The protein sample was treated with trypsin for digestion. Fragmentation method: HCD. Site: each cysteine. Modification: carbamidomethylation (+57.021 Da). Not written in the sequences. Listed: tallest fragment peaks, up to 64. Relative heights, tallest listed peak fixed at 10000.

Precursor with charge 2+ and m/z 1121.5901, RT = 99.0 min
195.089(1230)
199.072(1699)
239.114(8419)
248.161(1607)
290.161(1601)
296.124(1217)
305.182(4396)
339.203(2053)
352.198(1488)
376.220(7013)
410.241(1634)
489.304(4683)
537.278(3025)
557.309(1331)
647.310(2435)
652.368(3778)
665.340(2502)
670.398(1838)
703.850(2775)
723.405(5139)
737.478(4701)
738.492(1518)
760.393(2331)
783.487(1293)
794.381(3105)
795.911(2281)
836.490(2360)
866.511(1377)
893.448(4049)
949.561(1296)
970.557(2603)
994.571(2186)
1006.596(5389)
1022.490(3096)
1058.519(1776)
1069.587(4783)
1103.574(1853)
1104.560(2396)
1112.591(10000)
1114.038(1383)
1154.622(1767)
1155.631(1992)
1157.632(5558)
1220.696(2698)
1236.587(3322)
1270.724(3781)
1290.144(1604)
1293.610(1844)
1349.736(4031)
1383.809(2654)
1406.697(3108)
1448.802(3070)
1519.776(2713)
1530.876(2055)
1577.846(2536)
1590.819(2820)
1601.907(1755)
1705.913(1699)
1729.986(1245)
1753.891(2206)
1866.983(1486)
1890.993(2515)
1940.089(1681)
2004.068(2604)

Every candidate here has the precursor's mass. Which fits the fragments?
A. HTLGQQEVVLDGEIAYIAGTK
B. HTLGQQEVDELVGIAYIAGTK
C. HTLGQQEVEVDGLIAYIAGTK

C, which is HTLGQQEVEVDGLIAYIAGTK.

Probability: 99%
What each peak is: 248.161 [y2+], 305.182 [y3+], 376.220 [y4+], 489.304 [y5+], 652.368 [y6+], 723.405 [y7+], 836.490 [y8+], 1006.596 [y10+], 1220.696 [y12+], 1349.736 [y13+], 1448.802 [y14+], 1577.846 [y15+], 1705.913 [y16+], 1890.993 [y18+], 2004.068 [y19+], 239.114 [b2+], 352.198 [b3+], 537.278 [b5+], 665.340 [b6+], 794.381 [b7+], 893.448 [b8+], 1022.490 [b9+], 1236.587 [b11+], 1293.610 [b12+], 647.310 [b12++], 1406.697 [b13+], 703.850 [b13++], 1519.776 [b14+], 760.393 [b14++], 1590.819 [b15+], 795.911 [b15++], 1753.891 [b16+], 1112.591 [precursor-H2O++]